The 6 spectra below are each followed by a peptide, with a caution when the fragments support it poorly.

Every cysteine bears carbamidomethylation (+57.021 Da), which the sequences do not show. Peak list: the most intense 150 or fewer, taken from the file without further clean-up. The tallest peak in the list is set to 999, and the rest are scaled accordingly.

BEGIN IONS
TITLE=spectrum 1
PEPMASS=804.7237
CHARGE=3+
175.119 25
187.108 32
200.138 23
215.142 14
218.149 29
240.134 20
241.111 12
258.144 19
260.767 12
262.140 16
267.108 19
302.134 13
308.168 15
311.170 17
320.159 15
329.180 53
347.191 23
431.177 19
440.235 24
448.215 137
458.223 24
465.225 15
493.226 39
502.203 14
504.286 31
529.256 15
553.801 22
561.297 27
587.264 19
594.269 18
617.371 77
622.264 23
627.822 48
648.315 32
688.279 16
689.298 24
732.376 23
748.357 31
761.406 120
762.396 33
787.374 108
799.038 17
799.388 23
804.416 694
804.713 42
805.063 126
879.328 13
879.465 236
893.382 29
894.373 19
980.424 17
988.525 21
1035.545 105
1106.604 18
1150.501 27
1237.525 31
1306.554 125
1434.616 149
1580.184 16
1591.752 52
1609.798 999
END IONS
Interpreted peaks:
175.119  y1
504.286  y4
617.371  y5
879.465  y7
440.235  y7 2+
1035.545  y9
1106.604  y10
553.801  y10 2+
308.168  b3
1306.554  b13
689.298  b14 2+
1434.616  b15
799.388  b8-H2O
587.264  b12-H2O 2+
799.038  parent-NH3 3+
804.713  parent 3+
Top hit: GIHGEHSVSTGEDAGVFDISNKR (0.90)
Elemental formula: C101H158N32O37
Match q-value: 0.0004
Order not fixed by the main ion series: G1-H3, G4-D13, F17-D18, S20-K22

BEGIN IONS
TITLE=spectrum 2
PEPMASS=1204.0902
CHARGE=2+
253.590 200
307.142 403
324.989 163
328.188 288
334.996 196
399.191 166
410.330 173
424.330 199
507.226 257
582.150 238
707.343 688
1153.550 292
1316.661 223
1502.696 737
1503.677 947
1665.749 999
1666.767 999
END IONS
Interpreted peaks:
307.142  y2
507.226  y4
707.343  y6
1153.550  y10
1502.696  y13
1665.749  y14
328.188  b3
1666.767  y14 isotope
Top hit: LVDVTTLYGEYADLFSLAECK (0.90)
Elemental formula: C109H167N23O36S
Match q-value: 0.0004
Order not fixed by the main ion series: L1-D3, V4-L7, G9-Y11, A12-F15, S16-L17, A18-E19, C20-K21

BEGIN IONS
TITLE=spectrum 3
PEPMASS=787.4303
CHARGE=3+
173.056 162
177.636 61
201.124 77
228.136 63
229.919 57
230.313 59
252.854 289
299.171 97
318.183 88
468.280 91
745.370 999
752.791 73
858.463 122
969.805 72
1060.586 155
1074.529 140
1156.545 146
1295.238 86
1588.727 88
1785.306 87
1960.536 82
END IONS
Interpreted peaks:
745.370  y7
858.463  y8
1074.529  y10
318.183  b3
1060.586  b10
228.136  internal-VQ
468.280  internal-PSALV
Top hit: FGIFPSALVQILTDLPAEEATK (0.60); alternatively none of these (0.40)

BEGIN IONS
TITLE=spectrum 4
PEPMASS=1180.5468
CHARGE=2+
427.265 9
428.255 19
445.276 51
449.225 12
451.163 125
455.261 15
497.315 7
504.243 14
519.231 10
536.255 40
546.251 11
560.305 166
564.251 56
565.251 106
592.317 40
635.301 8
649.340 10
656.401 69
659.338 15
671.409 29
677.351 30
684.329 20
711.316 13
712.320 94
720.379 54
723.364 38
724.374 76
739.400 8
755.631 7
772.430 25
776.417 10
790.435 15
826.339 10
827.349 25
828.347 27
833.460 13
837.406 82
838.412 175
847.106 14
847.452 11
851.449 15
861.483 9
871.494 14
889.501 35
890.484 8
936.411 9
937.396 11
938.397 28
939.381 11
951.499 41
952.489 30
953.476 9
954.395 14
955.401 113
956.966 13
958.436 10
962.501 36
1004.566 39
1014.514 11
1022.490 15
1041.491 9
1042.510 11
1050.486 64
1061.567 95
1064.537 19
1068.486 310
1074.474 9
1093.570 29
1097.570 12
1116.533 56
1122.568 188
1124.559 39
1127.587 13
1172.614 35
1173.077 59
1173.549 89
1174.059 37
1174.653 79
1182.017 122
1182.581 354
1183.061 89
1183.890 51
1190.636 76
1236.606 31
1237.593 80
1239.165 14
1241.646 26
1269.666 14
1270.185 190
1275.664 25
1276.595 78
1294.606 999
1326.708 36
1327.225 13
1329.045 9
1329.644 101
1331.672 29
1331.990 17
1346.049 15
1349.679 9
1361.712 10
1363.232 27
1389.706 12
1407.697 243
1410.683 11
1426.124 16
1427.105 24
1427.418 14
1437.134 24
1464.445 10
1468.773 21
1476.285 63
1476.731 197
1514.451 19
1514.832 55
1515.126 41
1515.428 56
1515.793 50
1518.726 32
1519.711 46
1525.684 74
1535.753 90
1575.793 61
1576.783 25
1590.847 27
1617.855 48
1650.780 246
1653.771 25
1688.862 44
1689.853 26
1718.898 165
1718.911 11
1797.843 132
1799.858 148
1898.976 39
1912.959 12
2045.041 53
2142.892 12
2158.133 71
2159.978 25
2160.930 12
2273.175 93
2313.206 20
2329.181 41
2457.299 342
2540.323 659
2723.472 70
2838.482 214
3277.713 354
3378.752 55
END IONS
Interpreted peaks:
445.276  y4
560.305  y5
723.364  y6
837.406  y7
1064.537  y9
1236.606  y11
451.163  b4
564.251  b5
711.316  b6
826.339  b7
954.395  b8
427.265  y4-H2O
428.255  y4-NH3
1276.595  y12-NH3
536.255  a5
Top hit: DGFMLFDQIGDGNINYDQIGK (0.90)
Elemental formula: C104H154N26O35S
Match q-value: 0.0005
Order not fixed by the main ion series: D1-M4, I9-G10, D11-G12, N13-I14, Q18-K21

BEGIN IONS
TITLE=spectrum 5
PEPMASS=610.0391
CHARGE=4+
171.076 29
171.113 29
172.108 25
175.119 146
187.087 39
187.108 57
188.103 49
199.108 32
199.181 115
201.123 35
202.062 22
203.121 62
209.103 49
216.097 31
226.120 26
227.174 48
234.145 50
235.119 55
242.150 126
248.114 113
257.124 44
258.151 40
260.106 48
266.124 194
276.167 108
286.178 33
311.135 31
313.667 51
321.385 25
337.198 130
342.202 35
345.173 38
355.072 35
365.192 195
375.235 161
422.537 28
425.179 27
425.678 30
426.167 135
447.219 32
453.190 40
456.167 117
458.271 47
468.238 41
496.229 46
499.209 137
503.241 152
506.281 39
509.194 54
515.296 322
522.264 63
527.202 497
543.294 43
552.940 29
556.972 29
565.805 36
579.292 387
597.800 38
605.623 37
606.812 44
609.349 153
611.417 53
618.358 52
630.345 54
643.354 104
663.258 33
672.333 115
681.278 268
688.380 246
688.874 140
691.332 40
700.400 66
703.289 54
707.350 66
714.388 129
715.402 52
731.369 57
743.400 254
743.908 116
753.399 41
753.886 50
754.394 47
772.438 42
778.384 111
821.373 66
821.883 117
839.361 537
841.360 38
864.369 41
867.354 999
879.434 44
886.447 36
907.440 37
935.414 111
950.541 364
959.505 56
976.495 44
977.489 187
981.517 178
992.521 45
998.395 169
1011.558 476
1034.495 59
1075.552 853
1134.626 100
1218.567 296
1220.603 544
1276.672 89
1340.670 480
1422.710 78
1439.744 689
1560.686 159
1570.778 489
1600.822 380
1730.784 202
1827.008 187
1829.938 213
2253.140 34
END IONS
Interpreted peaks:
175.119  y1
276.167  y2
375.235  y3
522.264  y4
579.292  y5
707.350  y6
778.384  y7
1075.552  y10
606.812  y11 2+
1340.670  y13
1439.744  y14
1570.778  y15
907.440  y17 2+
456.167  b4
527.202  b5
681.278  b7
867.354  b8
998.395  b9
1560.686  b15
1730.784  b17
458.271  y4-CH4SO
515.296  y5-CH4SO
643.354  y6-CH4SO
345.173  y6-H2O 2+
714.388  y7-CH4SO
1011.558  y10-CH4SO
597.800  y11-H2O 2+
1276.672  y13-CH4SO
1422.710  y14-NH3
509.194  b5-H2O
663.258  b7-H2O
425.179  b8-H2O 2+
821.373  b16-H2O 2+
499.209  a5
839.361  a8
171.113  internal-VA
199.108  internal-PT
201.123  internal-TV
209.103  internal-HA
226.120  internal-APG
235.119  internal-HP
257.124  internal-AQG
266.124  internal-GAH
365.192  internal-VGAH
Top hit: CGTHAPGWMVGAHPTVAQGM[Oxidation]VTR (0.99)
Elemental formula: C103H161N33O30S3
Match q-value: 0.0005
Order not fixed by the main ion series: C1-H4, G11-A12, P14-T15

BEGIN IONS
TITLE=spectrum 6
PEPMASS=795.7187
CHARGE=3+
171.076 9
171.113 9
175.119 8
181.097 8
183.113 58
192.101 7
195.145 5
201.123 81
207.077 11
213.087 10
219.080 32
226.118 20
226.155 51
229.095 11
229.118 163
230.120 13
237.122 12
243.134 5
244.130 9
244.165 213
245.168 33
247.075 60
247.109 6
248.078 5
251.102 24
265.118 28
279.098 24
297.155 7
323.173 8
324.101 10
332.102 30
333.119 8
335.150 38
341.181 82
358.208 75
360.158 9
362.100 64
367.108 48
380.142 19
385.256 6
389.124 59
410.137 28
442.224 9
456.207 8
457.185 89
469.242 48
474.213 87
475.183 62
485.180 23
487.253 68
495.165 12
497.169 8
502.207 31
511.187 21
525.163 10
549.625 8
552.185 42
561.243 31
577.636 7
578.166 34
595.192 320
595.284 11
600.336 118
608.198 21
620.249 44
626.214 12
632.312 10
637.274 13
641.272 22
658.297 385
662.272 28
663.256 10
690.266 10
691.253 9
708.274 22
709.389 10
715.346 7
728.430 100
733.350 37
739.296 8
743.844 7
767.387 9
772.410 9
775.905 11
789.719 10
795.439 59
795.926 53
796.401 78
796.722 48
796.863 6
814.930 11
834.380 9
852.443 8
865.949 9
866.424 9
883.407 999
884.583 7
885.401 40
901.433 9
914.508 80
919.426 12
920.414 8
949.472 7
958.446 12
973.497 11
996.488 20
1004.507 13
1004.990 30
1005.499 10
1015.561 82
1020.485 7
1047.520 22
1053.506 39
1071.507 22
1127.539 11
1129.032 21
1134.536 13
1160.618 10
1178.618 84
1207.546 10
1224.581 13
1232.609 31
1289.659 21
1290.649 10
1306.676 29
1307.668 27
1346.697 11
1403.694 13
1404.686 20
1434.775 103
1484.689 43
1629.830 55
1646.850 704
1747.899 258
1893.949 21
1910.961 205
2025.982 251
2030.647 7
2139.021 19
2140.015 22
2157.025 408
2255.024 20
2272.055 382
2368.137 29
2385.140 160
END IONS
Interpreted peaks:
244.165  y2
358.208  y3
487.253  y4
244.130  y4 2+
600.336  y5
728.430  y6
914.508  y7
1015.561  y8
1178.618  y9
1306.676  y10
1434.775  y11
1646.850  y13
1747.899  y14
1910.961  y15
2025.982  y16
2157.025  y17
2272.055  y18
229.118  b2
360.158  b3
475.183  b4
739.296  b6
226.155  y2-H2O
341.181  y3-NH3
469.242  y4-H2O
1160.618  y9-H2O
1289.659  y10-NH3
1629.830  y13-NH3
814.930  y13-H2O 2+
1893.949  y15-NH3
1004.990  y16-NH3 2+
2139.021  y17-H2O
2255.024  y18-NH3
201.123  a2
789.719  parent-H2O 3+
2385.140  parent
213.087  internal-PD
219.080  internal-DM-CO
237.122  internal-YT-CO
243.134  internal-IE
247.075  internal-DM
247.109  internal-YT-H2O
251.102  internal-DY-CO
265.118  internal-YT
279.098  internal-DY
362.100  internal-DMD
380.142  internal-DYT
410.137  internal-MDY
511.187  internal-MDYT
525.163  internal-DMDY
733.350  internal-PDKQYT
230.120  b2 isotope
245.168  y2 isotope
248.078  internal-DM isotope
1005.499  y16-NH3 2+ isotope
2140.015  y17-H2O isotope
Top hit: IDMDYTPDKQYTWKIENPK (0.99)
Elemental formula: C108H161N25O34S
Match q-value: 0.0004
Order not fixed by the main ion series: P7-D8, P18-K19

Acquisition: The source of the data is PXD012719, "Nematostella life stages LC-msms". Sample source (organism): Nematostella vectensis. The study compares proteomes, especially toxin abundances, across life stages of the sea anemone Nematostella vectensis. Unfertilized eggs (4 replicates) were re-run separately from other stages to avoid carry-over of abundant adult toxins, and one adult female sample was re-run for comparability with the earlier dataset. Protein cleavage by trypsin. The data come from Q Exactive. Peaks come from MaxQuant's processed lists, in which most multiply charged fragments are given as 1+.